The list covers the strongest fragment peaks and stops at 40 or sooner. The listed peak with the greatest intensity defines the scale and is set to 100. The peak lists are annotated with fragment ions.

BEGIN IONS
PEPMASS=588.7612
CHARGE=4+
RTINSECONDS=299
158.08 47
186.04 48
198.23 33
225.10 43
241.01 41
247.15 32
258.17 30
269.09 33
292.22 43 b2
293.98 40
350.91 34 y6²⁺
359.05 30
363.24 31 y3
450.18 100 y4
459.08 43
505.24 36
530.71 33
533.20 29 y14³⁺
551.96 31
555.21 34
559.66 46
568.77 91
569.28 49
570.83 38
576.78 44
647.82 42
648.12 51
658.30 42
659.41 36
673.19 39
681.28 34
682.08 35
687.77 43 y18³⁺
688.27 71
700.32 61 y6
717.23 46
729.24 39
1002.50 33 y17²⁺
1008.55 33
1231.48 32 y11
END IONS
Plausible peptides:
#1 YKGDC[+57.0215]MHKTGDETELHSSEK, 99%
Modified residues: carbamidomethylation on C5
Monoisotopic mass: 2351.0158 Da
Precursor error: -0.0 ppm
Intensity explained: 24%
Backbone bonds with an ion: 7 of 19
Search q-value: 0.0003
Measured neutral mass: 2351.016 Da
Order not shown by the fragments: Y1-K2, D4-M6, H7-T9, G10-E14, L15-H16, S18-K20

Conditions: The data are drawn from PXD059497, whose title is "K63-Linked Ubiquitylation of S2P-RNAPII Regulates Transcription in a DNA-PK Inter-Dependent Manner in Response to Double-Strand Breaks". This one is from Homo sapiens. Experimental condition: strain: U2OS; material: cell lysate immunoprecipitate; treatment: neocarzinostatin; time: 2 h; antibody: control IgG; extract: immunoprecipitation, on-bead digestion. Digested with trypsin. The instrument in this experiment was Orbitrap Fusion Lumos; ions were fragmented by HCD. Low-resolution MS/MS; allow 0.5 m/z on fragment masses.